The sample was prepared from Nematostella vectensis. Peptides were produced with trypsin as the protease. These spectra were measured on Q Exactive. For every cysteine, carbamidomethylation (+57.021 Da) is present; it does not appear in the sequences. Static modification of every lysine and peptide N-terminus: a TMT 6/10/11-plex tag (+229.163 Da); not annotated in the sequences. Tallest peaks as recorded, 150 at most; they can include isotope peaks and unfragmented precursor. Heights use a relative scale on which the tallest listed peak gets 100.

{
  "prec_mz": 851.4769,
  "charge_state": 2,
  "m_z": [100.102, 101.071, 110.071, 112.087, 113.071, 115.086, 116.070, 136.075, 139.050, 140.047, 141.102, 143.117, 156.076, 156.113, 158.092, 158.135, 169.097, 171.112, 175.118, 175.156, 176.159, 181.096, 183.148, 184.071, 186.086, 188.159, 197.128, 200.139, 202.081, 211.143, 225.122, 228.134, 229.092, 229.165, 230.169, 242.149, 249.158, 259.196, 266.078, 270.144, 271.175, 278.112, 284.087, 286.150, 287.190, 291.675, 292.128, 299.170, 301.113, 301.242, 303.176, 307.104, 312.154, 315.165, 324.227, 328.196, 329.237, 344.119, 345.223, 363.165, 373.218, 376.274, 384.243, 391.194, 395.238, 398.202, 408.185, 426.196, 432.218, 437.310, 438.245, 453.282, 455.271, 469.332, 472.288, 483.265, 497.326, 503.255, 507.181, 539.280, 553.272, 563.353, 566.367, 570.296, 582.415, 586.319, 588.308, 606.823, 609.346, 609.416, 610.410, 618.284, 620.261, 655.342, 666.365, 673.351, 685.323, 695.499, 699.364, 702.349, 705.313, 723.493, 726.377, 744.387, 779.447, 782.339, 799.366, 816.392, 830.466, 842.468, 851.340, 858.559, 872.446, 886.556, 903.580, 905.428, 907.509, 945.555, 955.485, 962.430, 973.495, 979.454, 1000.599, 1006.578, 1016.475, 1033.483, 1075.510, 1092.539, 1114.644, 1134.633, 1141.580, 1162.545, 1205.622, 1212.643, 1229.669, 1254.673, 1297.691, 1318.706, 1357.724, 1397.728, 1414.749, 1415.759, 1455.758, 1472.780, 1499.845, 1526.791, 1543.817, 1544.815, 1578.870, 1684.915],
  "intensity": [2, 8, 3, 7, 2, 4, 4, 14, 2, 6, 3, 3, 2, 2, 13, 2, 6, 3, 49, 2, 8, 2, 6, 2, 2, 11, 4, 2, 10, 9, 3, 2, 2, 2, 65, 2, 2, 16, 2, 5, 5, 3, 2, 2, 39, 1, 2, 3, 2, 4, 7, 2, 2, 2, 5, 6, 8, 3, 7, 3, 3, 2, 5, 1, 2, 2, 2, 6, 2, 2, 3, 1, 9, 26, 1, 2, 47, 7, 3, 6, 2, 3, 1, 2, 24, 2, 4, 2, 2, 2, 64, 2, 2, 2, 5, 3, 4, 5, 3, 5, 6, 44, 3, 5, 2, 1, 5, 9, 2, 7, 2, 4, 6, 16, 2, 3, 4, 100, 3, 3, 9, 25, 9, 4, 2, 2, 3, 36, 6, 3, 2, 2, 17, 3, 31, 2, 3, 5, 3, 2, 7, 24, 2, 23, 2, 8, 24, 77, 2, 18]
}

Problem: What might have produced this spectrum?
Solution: GPLIIYNNDQGLR
Chance of being right: 99%

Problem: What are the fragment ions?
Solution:
175.118	y1
345.223	y3
588.308	y5
702.349	y6
816.392	y7
979.454	y8
1092.539	y9
1205.622	y10
1318.706	y11
1415.759	y12
287.190	b1
384.243	b2
497.326	b3
610.410	b4
723.493	b5
886.556	b6
1000.599	b7
1114.644	b8
1229.669	b9
1357.724	b10
1414.749	b11
158.092	y1-NH3
271.175	y2-NH3
328.196	y3-NH3
455.271	y4-H2O
570.296	y5-H2O
685.323	y6-NH3
799.366	y7-NH3
962.430	y8-NH3
1075.510	y9-NH3
1212.643	b9-NH3
1397.728	b11-NH3
259.196	a1
469.332	a3
582.415	a4
695.499	a5
858.559	a6
842.468	precursor-H2O^2+
143.117	GL-CO internal
171.112	GL internal
183.148	PL-CO internal
186.086	QG internal
211.143	PL internal
229.092	NN internal
278.112	YN internal
299.170	QGL internal
301.113	DQG internal
324.227	PLI internal
344.119	NND internal
391.194	IYN internal
437.310	PLII internal
507.181	YNND internal
101.071	imm(Q)
112.087	imm(R-NH3)
136.075	imm(Y)
230.169	intact tag

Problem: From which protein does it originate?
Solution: Large ribosomal subunit protein uL4 C-terminal domain-containing protein (NEMVEDRAFT_v1g237610, A7SZ61), residues 204 to 216.

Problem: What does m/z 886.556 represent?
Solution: Identity of m/z 886.556: b6 - the first 6 residues (GPLIIY), charge 1+.